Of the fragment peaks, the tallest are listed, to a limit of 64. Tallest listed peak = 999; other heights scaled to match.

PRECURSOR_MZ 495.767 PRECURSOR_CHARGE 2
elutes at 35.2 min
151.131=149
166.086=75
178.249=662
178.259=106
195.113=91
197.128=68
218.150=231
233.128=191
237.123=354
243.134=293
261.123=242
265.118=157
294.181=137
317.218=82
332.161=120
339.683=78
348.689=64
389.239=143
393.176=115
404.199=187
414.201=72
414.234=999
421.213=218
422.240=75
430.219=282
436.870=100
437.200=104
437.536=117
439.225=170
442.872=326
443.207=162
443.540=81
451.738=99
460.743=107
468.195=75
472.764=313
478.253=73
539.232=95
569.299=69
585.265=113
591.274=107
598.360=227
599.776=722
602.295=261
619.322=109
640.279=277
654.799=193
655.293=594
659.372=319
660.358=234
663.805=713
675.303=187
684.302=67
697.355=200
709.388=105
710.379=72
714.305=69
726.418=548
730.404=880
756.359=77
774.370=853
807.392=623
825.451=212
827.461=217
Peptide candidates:
#1 YPAGNVKEL (prob. 99%)
Modified residues: none
Chemical formula: C45H71N11O14
Theoretical neutral mass: 989.5182 Da
Share of listed intensity explained: 28%
Bond coverage: 5 of 8
Taxon: Homo sapiens
Identified fragments: 414.23 (y8^2), 730.40 (y7), 659.37 (y6), 243.13 (y2-H2O), 430.22 (b8^2), 602.30 (b6), 261.12 (b2), 421.21 (b8-H2O^2), 827.46 (y8), 233.13 (a2), 389.24 (y3), 332.16 (b3), 585.27 (b6-NH3)
Probably mixed in: ALM[+15.9949]DEVVKA [z=2] - 218.15 (y2), 317.22 (y3), 660.36 (y6), 675.30 (b6), 774.37 (b7), 807.39 (y7)

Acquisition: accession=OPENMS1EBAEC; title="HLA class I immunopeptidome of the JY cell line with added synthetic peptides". The biological source of the sample is Homo sapiens. Sample conditions: strain: JY cell line. These peptides were analyzed without prior protease digestion. MS/MS fragmentation: CID.